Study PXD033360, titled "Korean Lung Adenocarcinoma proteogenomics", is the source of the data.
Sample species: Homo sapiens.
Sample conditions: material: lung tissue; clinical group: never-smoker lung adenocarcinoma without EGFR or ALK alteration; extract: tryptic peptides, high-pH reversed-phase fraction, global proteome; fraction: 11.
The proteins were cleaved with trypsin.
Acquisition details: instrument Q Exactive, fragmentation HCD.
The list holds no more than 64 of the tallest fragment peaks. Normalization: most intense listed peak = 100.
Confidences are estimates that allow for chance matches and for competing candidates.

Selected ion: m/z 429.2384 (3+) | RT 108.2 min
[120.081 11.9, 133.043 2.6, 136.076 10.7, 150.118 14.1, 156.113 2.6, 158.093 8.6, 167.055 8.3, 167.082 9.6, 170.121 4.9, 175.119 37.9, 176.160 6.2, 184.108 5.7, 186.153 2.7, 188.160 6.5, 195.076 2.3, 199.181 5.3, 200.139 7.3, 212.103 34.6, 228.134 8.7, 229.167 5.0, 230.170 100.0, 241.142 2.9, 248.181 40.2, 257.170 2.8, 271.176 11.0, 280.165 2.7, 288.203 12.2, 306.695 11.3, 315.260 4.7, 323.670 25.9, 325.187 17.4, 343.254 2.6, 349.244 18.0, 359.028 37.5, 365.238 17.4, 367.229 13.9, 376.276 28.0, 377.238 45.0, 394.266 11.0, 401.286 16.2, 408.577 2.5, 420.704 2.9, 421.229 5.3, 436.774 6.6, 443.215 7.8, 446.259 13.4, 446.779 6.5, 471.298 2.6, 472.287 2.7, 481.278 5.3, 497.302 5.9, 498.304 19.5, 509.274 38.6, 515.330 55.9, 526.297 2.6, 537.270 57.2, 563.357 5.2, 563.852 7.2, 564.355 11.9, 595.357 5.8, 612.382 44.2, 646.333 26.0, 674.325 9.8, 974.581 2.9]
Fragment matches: 175.119: y1 | 288.203: y2 | 401.286: y3 | 515.330: y4 | 612.382: y5 | 306.695: y5++ | 377.238: b1 | 537.270: b2 | 674.325: b3 | 443.215: b5++ | 158.093: y1-NH3 | 271.176: y2-NH3 | 498.304: y4-NH3 | 595.357: y5-NH3 | 349.244: a1 | 509.274: a2 | 646.333: a3 | 184.108: int PN-CO | 200.139: int NI-CO | 212.103: int PN | 228.134: int NI | 325.187: int PNI | 120.081: imm. F | 133.043: imm. C(cam) | 230.170: cleaved tag
What it could be:
  [TMT6plex]-FC[Carbamidomethyl]HPNIIR (confidence 99%)
Modifications: a TMT 6/10/11-plex tag on the N-terminus and carbamidomethylation on C2; Formula: C55[13C]4H93N16[15N]O13S; Theoretical neutral mass: 1284.6964 Da; Precursor mass error: -2.4 ppm; Bond coverage: 7 of 7; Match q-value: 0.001; Protein match: Isoform CYP4F3B of Cytochrome P450 4F3 (CYP4F3, Q08477-2); Organism: Homo sapiens